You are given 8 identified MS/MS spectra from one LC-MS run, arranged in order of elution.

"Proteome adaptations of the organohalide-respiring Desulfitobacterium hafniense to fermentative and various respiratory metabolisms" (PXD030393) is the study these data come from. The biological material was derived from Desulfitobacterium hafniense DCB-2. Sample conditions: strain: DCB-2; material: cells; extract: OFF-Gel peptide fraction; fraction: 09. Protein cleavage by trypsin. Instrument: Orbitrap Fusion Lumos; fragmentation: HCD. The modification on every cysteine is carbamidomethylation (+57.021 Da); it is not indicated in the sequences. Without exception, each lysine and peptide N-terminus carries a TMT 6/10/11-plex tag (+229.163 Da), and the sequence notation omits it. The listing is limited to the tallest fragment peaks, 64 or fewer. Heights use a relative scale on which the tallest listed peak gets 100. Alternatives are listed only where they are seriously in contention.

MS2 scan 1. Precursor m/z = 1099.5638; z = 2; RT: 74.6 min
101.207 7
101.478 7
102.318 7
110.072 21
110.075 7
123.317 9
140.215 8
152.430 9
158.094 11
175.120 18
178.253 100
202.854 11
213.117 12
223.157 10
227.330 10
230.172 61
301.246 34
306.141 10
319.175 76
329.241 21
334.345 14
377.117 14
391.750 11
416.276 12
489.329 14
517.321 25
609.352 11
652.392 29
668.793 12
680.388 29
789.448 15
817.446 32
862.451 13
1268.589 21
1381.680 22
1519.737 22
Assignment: VSTYHLQGTTGYGLGDSGR [90%]
PTMs: only the fixed ones | Mass error: +7.5 ppm | Share of listed intensity explained: 59% | Bonds covered: 8 of 18 | Precursor neutral mass: 2197.113 Da
Labelled peaks:
101.207 7 (unknown)
101.478 7 (unknown)
102.318 7 (unknown)
110.072 21 (imm H)
110.075 7 (unknown)
123.317 9 (unknown)
140.215 8 (unknown)
152.430 9 (unknown)
158.094 11 (y1-NH3)
175.120 18 (y1)
178.253 100 (unknown)
202.854 11 (unknown)
213.117 12 (unknown)
223.157 10 (unknown)
227.330 10 (unknown)
230.172 61 (whole tag)
301.246 34 (a1)
306.141 10 (unknown)
319.175 76 (y3)
329.241 21 (b1)
334.345 14 (unknown)
377.117 14 (unknown)
391.750 11 (unknown)
416.276 12 (b2)
489.329 14 (a3)
517.321 25 (b3)
609.352 11 (unknown)
652.392 29 (a4)
668.793 12 (unknown)
680.388 29 (b4)
789.448 15 (a5)
817.446 32 (b5)
862.451 13 (unknown)
1268.589 21 (y13)
1381.680 22 (y14)
1519.737 22 (unknown)

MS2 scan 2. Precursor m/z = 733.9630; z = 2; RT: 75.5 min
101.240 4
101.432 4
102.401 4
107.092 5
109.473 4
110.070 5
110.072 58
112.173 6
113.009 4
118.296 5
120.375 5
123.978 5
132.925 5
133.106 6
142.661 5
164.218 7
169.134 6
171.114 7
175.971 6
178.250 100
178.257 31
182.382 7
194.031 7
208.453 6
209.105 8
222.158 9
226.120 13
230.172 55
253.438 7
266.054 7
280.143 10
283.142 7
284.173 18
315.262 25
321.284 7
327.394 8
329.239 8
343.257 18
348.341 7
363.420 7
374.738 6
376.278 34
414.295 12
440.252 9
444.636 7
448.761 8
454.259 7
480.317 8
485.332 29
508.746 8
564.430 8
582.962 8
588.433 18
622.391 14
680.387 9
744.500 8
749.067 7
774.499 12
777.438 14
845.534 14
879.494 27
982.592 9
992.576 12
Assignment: IAAHAADLVK [99%]
PTMs: only the fixed ones | Mass error: +6.3 ppm | Share of listed intensity explained: 45% | Bonds covered: 8 of 9 | Precursor neutral mass: 1465.911 Da
Labelled peaks:
101.240 4 (unknown)
101.432 4 (unknown)
102.401 4 (unknown)
107.092 5 (unknown)
109.473 4 (unknown)
110.070 5 (unknown)
110.072 58 (imm H)
112.173 6 (unknown)
113.009 4 (unknown)
118.296 5 (unknown)
120.375 5 (unknown)
123.978 5 (unknown)
132.925 5 (unknown)
133.106 6 (unknown)
142.661 5 (unknown)
164.218 7 (unknown)
169.134 6 (unknown)
171.114 7 (unknown)
175.971 6 (unknown)
178.250 100 (unknown)
178.257 31 (unknown)
182.382 7 (unknown)
194.031 7 (unknown)
208.453 6 (unknown)
209.105 8 (unknown)
222.158 9 (unknown)
226.120 13 (unknown)
230.172 55 (whole tag)
253.438 7 (unknown)
266.054 7 (unknown)
280.143 10 (int. AAH)
283.142 7 (unknown)
284.173 18 (unknown)
315.262 25 (a1)
321.284 7 (unknown)
327.394 8 (unknown)
329.239 8 (unknown)
343.257 18 (b1)
348.341 7 (unknown)
363.420 7 (unknown)
374.738 6 (unknown)
376.278 34 (y1)
414.295 12 (b2)
440.252 9 (b7 2+)
444.636 7 (unknown)
448.761 8 (unknown)
454.259 7 (unknown)
480.317 8 (unknown)
485.332 29 (b3)
508.746 8 (unknown)
564.430 8 (unknown)
582.962 8 (unknown)
588.433 18 (y3)
622.391 14 (b4)
680.387 9 (unknown)
744.500 8 (unknown)
749.067 7 (unknown)
774.499 12 (y5)
777.438 14 (unknown)
845.534 14 (y6)
879.494 27 (b7)
982.592 9 (y7)
992.576 12 (b8)

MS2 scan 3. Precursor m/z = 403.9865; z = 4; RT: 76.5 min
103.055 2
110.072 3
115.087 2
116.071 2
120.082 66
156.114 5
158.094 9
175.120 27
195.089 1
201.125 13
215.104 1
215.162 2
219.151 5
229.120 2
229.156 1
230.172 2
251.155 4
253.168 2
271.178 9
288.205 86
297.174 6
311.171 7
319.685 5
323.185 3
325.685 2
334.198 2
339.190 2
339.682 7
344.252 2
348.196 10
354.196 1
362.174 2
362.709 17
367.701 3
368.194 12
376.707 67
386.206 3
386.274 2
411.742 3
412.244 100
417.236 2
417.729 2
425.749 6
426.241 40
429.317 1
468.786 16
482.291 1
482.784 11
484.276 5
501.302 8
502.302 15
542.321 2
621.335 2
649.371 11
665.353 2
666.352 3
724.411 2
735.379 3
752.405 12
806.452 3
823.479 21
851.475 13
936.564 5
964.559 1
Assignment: RDHGGVIFVDLR [99%]
PTMs: only the fixed ones | Mass error: +7.5 ppm | Share of listed intensity explained: 72% | Bonds covered: 10 of 11 | Precursor neutral mass: 1611.917 Da
Labelled peaks:
103.055 2 (unknown)
110.072 3 (imm H)
115.087 2 (unknown)
116.071 2 (unknown)
120.082 66 (imm F)
156.114 5 (unknown)
158.094 9 (y1-NH3)
175.120 27 (y1)
195.089 1 (int. HG)
201.125 13 (int. DL-CO)
215.104 1 (int. VD)
215.162 2 (unknown)
219.151 5 (unknown)
229.120 2 (int. DL)
229.156 1 (unknown)
230.172 2 (whole tag)
251.155 4 (b2 2+)
253.168 2 (unknown)
271.178 9 (y2-NH3)
288.205 86 (y2)
297.174 6 (unknown)
311.171 7 (b3-NH3 2+)
319.685 5 (b3 2+)
323.185 3 (unknown)
325.685 2 (unknown)
334.198 2 (unknown)
339.190 2 (b4-H2O 2+)
339.682 7 (b4-NH3 2+)
344.252 2 (unknown)
348.196 10 (b4 2+)
354.196 1 (unknown)
362.174 2 (int. FVD)
362.709 17 (unknown)
367.701 3 (b5-H2O 2+)
368.194 12 (b5-NH3 2+)
376.707 67 (b5 2+)
386.206 3 (y3-NH3)
386.274 2 (b1)
411.742 3 (unknown)
412.244 100 (unknown)
417.236 2 (b6-H2O 2+)
417.729 2 (b6-NH3 2+)
425.749 6 (unknown)
426.241 40 (b6 2+)
429.317 1 (unknown)
468.786 16 (unknown)
482.291 1 (unknown)
482.784 11 (b7 2+)
484.276 5 (b2-NH3)
501.302 8 (b2)
502.302 15 (y4)
542.321 2 (unknown)
621.335 2 (b3-NH3)
649.371 11 (y5)
665.353 2 (unknown)
666.352 3 (unknown)
724.411 2 (a5)
735.379 3 (b5-NH3)
752.405 12 (b5)
806.452 3 (unknown)
823.479 21 (a6)
851.475 13 (b6)
936.564 5 (a7)
964.559 1 (b7)

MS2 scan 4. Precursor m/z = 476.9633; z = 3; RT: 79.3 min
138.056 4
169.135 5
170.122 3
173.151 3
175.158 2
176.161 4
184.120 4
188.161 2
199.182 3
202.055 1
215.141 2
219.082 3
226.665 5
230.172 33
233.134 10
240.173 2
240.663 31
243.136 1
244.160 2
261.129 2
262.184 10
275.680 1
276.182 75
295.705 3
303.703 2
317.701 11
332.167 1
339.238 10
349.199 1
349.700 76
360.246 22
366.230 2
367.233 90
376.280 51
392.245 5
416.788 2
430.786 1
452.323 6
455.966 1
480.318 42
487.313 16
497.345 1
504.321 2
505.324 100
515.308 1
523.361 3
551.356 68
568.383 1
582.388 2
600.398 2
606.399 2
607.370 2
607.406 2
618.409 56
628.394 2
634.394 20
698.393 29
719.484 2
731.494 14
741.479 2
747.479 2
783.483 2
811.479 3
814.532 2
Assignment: HLAM[Oxidation]ILEK [99%]
PTMs: oxidation on M4 | Mass error: +7.3 ppm | Share of listed intensity explained: 87% | Bonds covered: 7 of 7 | Precursor neutral mass: 1427.868 Da
Labelled peaks:
138.056 4 (unknown)
169.135 5 (unknown)
170.122 3 (unknown)
173.151 3 (unknown)
175.158 2 (unknown)
176.161 4 (unknown)
184.120 4 (b1 2+)
188.161 2 (unknown)
199.182 3 (unknown)
202.055 1 (unknown)
215.141 2 (int. LE-CO)
219.082 3 (int. AM[Oxidation])
226.665 5 (unknown)
230.172 33 (whole tag)
233.134 10 (int. M[Oxidation]I-CO)
240.173 2 (unknown)
240.663 31 (b2 2+)
243.136 1 (int. LE)
244.160 2 (y2-H2O 2+)
261.129 2 (int. M[Oxidation]I)
262.184 10 (unknown)
275.680 1 (unknown)
276.182 75 (b3 2+)
295.705 3 (unknown)
303.703 2 (unknown)
317.701 11 (unknown)
332.167 1 (int. LAM[Oxidation])
339.238 10 (a1)
349.199 1 (unknown)
349.700 76 (b4 2+)
360.246 22 (unknown)
366.230 2 (unknown)
367.233 90 (b1)
376.280 51 (y1)
392.245 5 (unknown)
416.788 2 (unknown)
430.786 1 (unknown)
452.323 6 (a2)
455.966 1 (unknown)
480.318 42 (b2)
487.313 16 (y2-H2O)
497.345 1 (unknown)
504.321 2 (unknown)
505.324 100 (y2)
515.308 1 (unknown)
523.361 3 (a3)
551.356 68 (b3)
568.383 1 (unknown)
582.388 2 (unknown)
600.398 2 (y3-H2O)
606.399 2 (unknown)
607.370 2 (unknown)
607.406 2 (unknown)
618.409 56 (y3)
628.394 2 (unknown)
634.394 20 (b4-CH4SO)
698.393 29 (b4)
719.484 2 (unknown)
731.494 14 (y4)
741.479 2 (unknown)
747.479 2 (b5-CH4SO)
783.483 2 (a5)
811.479 3 (b5)
814.532 2 (y5-CH4SO)

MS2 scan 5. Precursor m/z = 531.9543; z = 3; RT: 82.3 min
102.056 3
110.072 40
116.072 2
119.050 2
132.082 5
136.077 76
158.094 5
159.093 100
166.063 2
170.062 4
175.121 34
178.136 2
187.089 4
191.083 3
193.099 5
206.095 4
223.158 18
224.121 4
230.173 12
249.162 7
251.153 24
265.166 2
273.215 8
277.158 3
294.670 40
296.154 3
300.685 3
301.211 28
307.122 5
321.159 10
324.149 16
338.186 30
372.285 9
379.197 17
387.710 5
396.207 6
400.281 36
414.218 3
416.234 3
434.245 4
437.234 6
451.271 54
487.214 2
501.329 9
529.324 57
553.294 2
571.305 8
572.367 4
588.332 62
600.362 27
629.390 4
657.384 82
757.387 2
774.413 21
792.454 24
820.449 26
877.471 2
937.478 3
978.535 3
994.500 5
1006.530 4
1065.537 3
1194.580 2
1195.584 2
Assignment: AVEAGYWHLYR [99%]
PTMs: only the fixed ones | Mass error: +6.8 ppm | Share of listed intensity explained: 94% | Bonds covered: 10 of 10 | Precursor neutral mass: 1592.841 Da
Labelled peaks:
102.056 3 (imm E)
110.072 40 (imm H)
116.072 2 (unknown)
119.050 2 (unknown)
132.082 5 (unknown)
136.077 76 (imm Y)
158.094 5 (y1-NH3)
159.093 100 (imm W)
166.063 2 (unknown)
170.062 4 (unknown)
175.121 34 (y1)
178.136 2 (unknown)
187.089 4 (unknown)
191.083 3 (unknown)
193.099 5 (unknown)
206.095 4 (unknown)
223.158 18 (int. HL-CO)
224.121 4 (unknown)
230.173 12 (whole tag)
249.162 7 (int. LY-CO)
251.153 24 (int. HL)
265.166 2 (unknown)
273.215 8 (a1)
277.158 3 (int. LY)
294.670 40 (y4 2+)
296.154 3 (int. WH-CO)
300.685 3 (unknown)
301.211 28 (b1)
307.122 5 (unknown)
321.159 10 (y2-NH3)
324.149 16 (int. WH)
338.186 30 (y2)
372.285 9 (a2)
379.197 17 (y5-NH3 2+)
387.710 5 (y5 2+)
396.207 6 (unknown)
400.281 36 (b2)
414.218 3 (int. HLY)
416.234 3 (unknown)
434.245 4 (y3-NH3)
437.234 6 (int. WHL)
451.271 54 (y3)
487.214 2 (int. YWH)
501.329 9 (a3)
529.324 57 (b3)
553.294 2 (unknown)
571.305 8 (y4-NH3)
572.367 4 (a4)
588.332 62 (y4)
600.362 27 (b4)
629.390 4 (a5)
657.384 82 (b5)
757.387 2 (y5-NH3)
774.413 21 (y5)
792.454 24 (a6)
820.449 26 (b6)
877.471 2 (unknown)
937.478 3 (y6)
978.535 3 (a7)
994.500 5 (y7)
1006.530 4 (b7)
1065.537 3 (y8)
1194.580 2 (y9)
1195.584 2 (y9 isotope)

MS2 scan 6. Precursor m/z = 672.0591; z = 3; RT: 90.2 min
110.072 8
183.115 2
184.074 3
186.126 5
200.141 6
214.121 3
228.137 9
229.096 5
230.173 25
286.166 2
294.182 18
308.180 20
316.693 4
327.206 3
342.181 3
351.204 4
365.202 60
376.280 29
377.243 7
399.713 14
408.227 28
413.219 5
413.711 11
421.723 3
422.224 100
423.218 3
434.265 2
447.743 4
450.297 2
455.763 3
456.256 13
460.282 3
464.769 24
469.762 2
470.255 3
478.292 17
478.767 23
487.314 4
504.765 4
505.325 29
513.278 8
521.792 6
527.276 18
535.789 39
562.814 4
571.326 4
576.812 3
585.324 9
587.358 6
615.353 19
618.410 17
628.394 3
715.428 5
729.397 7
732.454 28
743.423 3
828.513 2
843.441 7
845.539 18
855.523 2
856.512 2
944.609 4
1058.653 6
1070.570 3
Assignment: FTHNNINVLNLEK [99%]
PTMs: only the fixed ones | Mass error: +7.0 ppm | Share of listed intensity explained: 78% | Bonds covered: 12 of 12 | Precursor neutral mass: 2013.155 Da
Labelled peaks:
110.072 8 (imm H)
183.115 2 (unknown)
184.074 3 (unknown)
186.126 5 (int. NV-CO)
200.141 6 (int. NI-CO)
214.121 3 (int. NV)
228.137 9 (int. NI)
229.096 5 (int. NN)
230.173 25 (whole tag)
286.166 2 (unknown)
294.182 18 (unknown)
308.180 20 (b3 2+)
316.693 4 (unknown)
327.206 3 (int. INV)
342.181 3 (int. NNI)
351.204 4 (unknown)
365.202 60 (b4 2+)
376.280 29 (y1)
377.243 7 (b1)
399.713 14 (unknown)
408.227 28 (unknown)
413.219 5 (b5-H2O 2+)
413.711 11 (b5-NH3 2+)
421.723 3 (unknown)
422.224 100 (b5 2+)
423.218 3 (unknown)
434.265 2 (unknown)
447.743 4 (unknown)
450.297 2 (a2)
455.763 3 (unknown)
456.256 13 (unknown)
460.282 3 (b2-H2O)
464.769 24 (unknown)
469.762 2 (b6-H2O 2+)
470.255 3 (b6-NH3 2+)
478.292 17 (b2)
478.767 23 (b6 2+)
487.314 4 (y2-H2O)
504.765 4 (unknown)
505.325 29 (y2)
513.278 8 (unknown)
521.792 6 (unknown)
527.276 18 (b7-NH3 2+)
535.789 39 (b7 2+)
562.814 4 (unknown)
571.326 4 (unknown)
576.812 3 (b8-NH3 2+)
585.324 9 (b8 2+)
587.358 6 (a3)
615.353 19 (b3)
618.410 17 (y3)
628.394 3 (unknown)
715.428 5 (y4-NH3)
729.397 7 (b4)
732.454 28 (y4)
743.423 3 (unknown)
828.513 2 (y5-NH3)
843.441 7 (b5)
845.539 18 (y5)
855.523 2 (unknown)
856.512 2 (unknown)
944.609 4 (y6)
1058.653 6 (y7)
1070.570 3 (b7)

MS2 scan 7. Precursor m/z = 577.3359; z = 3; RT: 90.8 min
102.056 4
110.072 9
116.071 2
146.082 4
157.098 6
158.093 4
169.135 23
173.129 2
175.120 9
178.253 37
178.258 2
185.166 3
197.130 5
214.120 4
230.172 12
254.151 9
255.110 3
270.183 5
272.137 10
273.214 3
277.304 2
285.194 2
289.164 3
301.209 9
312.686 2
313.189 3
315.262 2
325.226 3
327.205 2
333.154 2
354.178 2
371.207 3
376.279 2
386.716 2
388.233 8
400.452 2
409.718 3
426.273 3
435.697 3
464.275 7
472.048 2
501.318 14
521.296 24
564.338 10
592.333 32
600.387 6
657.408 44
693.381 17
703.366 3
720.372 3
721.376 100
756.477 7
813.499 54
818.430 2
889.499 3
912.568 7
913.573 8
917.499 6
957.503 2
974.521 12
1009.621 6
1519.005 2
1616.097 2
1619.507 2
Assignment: AYGAEPVGVGVLVNR [99%]
PTMs: only the fixed ones | Mass error: +7.7 ppm | Share of listed intensity explained: 83% | Bonds covered: 14 of 14 | Precursor neutral mass: 1728.986 Da
Labelled peaks:
102.056 4 (imm E)
110.072 9 (unknown)
116.071 2 (unknown)
146.082 4 (unknown)
157.098 6 (int. VG)
158.093 4 (y1-NH3)
169.135 23 (int. PV-CO)
173.129 2 (unknown)
175.120 9 (y1)
178.253 37 (unknown)
178.258 2 (unknown)
185.166 3 (unknown)
197.130 5 (int. PV)
214.120 4 (int. VN)
230.172 12 (whole tag)
254.151 9 (int. PVG)
255.110 3 (unknown)
270.183 5 (int. GVL)
272.137 10 (y2-NH3)
273.214 3 (a1)
277.304 2 (unknown)
285.194 2 (unknown)
289.164 3 (y2)
301.209 9 (b1)
312.686 2 (unknown)
313.189 3 (int. VGVG)
315.262 2 (unknown)
325.226 3 (unknown)
327.205 2 (int. LVN)
333.154 2 (unknown)
354.178 2 (unknown)
371.207 3 (y3-NH3)
376.279 2 (unknown)
386.716 2 (unknown)
388.233 8 (y3)
400.452 2 (unknown)
409.718 3 (unknown)
426.273 3 (int. VLVN)
435.697 3 (unknown)
464.275 7 (b2)
472.048 2 (unknown)
501.318 14 (y4)
521.296 24 (b3)
564.338 10 (a4)
592.333 32 (b4)
600.387 6 (y5)
657.408 44 (y6)
693.381 17 (a5)
703.366 3 (b5-H2O)
720.372 3 (unknown)
721.376 100 (b5)
756.477 7 (y7)
813.499 54 (y8)
818.430 2 (b6)
889.499 3 (a7)
912.568 7 (y9)
913.573 8 (y9 isotope)
917.499 6 (b7)
957.503 2 (unknown)
974.521 12 (b8)
1009.621 6 (y10)
1519.005 2 (unknown)
1616.097 2 (unknown)
1619.507 2 (unknown)

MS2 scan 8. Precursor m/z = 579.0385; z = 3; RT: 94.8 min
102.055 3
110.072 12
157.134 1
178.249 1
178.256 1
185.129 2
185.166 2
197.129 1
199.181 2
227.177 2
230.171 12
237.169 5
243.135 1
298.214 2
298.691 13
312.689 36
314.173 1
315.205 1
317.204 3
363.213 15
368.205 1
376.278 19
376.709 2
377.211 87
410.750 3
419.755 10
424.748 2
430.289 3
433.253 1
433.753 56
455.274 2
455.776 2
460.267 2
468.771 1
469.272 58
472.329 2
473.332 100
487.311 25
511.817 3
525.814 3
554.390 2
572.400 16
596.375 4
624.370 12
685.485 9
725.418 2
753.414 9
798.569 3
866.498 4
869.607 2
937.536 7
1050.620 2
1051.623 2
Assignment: SIGHELAIIVPK [99%]
PTMs: only the fixed ones | Mass error: +7.3 ppm | Share of listed intensity explained: 89% | Bonds covered: 11 of 11 | Precursor neutral mass: 1734.094 Da
Labelled peaks:
102.055 3 (imm E)
110.072 12 (imm H)
157.134 1 (int. LA-CO)
178.249 1 (unknown)
178.256 1 (unknown)
185.129 2 (int. LA)
185.166 2 (unknown)
197.129 1 (int. VP)
199.181 2 (int. II-CO)
227.177 2 (int. II)
230.171 12 (whole tag)
237.169 5 (y2 2+)
243.135 1 (int. EL)
298.214 2 (int. LAI)
298.691 13 (unknown)
312.689 36 (b4 2+)
314.173 1 (int. ELA)
315.205 1 (unknown)
317.204 3 (b1)
363.213 15 (unknown)
368.205 1 (b5-H2O 2+)
376.278 19 (y1)
376.709 2 (unknown)
377.211 87 (b5 2+)
410.750 3 (unknown)
419.755 10 (unknown)
424.748 2 (b6-H2O 2+)
430.289 3 (b2)
433.253 1 (unknown)
433.753 56 (b6 2+)
455.274 2 (unknown)
455.776 2 (unknown)
460.267 2 (b7-H2O 2+)
468.771 1 (unknown)
469.272 58 (b7 2+)
472.329 2 (unknown)
473.332 100 (y2)
487.311 25 (b3)
511.817 3 (unknown)
525.814 3 (b8 2+)
554.390 2 (y3-H2O)
572.400 16 (y3)
596.375 4 (a4)
624.370 12 (b4)
685.485 9 (y4)
725.418 2 (a5)
753.414 9 (b5)
798.569 3 (y5)
866.498 4 (b6)
869.607 2 (y6)
937.536 7 (b7)
1050.620 2 (b8)
1051.623 2 (b8 isotope)